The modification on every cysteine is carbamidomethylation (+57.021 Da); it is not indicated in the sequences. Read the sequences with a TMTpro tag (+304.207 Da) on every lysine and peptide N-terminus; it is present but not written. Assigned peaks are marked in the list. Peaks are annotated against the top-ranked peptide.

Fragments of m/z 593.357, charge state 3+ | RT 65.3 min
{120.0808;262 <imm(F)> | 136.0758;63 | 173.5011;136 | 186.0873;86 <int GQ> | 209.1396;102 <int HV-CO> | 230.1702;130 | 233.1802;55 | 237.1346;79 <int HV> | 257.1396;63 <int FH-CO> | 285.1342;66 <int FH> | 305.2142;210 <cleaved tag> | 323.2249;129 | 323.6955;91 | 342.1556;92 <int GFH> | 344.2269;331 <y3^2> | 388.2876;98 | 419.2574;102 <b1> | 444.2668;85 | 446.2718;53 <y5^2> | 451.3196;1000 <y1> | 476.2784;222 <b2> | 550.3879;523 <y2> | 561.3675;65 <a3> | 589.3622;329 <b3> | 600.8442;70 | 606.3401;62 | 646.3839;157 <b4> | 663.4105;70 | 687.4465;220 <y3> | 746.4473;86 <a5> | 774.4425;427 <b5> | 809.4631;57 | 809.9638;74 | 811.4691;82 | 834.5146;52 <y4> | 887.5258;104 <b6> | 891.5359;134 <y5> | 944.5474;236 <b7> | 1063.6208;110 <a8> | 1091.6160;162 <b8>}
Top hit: NGLGQLGFHVK
How sure: 99%
Formula: C69[13C]14H134N18[15N]4O20
Intensity explained: 81%
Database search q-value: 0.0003
Protein: Signal-induced proliferation-associated 1 like 3 (Sipa1l3, F1LYG2)
Residues: 966-976
Precursor neutral mass: 1777.049 Da

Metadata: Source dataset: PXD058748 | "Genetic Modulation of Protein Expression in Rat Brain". The specimen is from Rattus norvegicus. Sample conditions: material: whole brain. The peptides come from proteins digested with trypsin. Instrument used: Orbitrap Fusion. Fragmentation used: HCD.